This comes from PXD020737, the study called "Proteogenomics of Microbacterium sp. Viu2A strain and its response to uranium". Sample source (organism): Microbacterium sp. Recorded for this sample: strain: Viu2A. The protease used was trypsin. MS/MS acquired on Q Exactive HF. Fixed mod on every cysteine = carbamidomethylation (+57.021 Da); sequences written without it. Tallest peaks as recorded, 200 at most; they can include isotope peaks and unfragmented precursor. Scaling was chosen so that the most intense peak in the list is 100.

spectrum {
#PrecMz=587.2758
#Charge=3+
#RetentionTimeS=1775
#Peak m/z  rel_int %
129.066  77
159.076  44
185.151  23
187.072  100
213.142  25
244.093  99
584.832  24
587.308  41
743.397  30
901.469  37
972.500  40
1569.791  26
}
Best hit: GADADADTAASAHLASSTK - 0.90
PTMs: none; Molecular formula: C70H114N22O31; Monoisotopic mass: 1758.8020 Da; Bonds covered: 5 of 18; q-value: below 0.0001; Measured neutral mass: 1758.806 Da; Residues whose order the peaks leave open: G1-A2, A4-A9, S11-A12, H13-K19
Matched peaks:
mz,ion
129.066,b2
159.076,internal AS
187.072,internal AD
244.093,b3
743.397,y7
901.469,y9
972.500,y10